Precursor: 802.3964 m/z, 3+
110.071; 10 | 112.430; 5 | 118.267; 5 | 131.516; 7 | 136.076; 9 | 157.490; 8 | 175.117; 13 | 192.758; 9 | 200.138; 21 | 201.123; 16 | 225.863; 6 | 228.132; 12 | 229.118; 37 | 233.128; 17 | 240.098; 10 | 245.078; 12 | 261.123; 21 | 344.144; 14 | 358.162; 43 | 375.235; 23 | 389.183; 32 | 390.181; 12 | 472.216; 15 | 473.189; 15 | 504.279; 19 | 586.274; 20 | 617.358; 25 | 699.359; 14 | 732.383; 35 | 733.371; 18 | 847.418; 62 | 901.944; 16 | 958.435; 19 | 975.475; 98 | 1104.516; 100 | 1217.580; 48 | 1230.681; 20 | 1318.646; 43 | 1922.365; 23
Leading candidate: LDEVEIPYQTLEQDDIESIR
Conf.: near certain
Other candidates: -
Molecular formula: C104H165N25O40 | Precursor mass error: +1.2 ppm | Intensity explained: 80% | Bonds covered: 14 of 19 | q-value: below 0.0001 | Precursor neutral mass: 2404.167 Da
Matched peaks:
m/z 136.076: Imm-Y
m/z 175.117: y1
m/z 201.123: a2
m/z 229.118: b2
m/z 233.128: int PY-CO
m/z 245.078: int DE
m/z 261.123: int PY
m/z 344.144: int DEV
m/z 358.162: b3
m/z 375.235: y3
m/z 389.183: int PYQ
m/z 473.189: int DEVE
m/z 504.279: y4
m/z 586.274: b5
m/z 617.358: y5
m/z 699.359: b6
m/z 732.383: y6
m/z 847.418: y7
m/z 901.944: y15-NH3++
m/z 958.435: y8-NH3
m/z 975.475: y8
m/z 1104.516: y9
m/z 1217.580: y10
m/z 1318.646: y11

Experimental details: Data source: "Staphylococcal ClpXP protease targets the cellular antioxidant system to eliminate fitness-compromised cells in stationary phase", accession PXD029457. Sample from Staphylococcus aureus. The sample was digested using trypsin. The measurements were made on Orbitrap Fusion Lumos.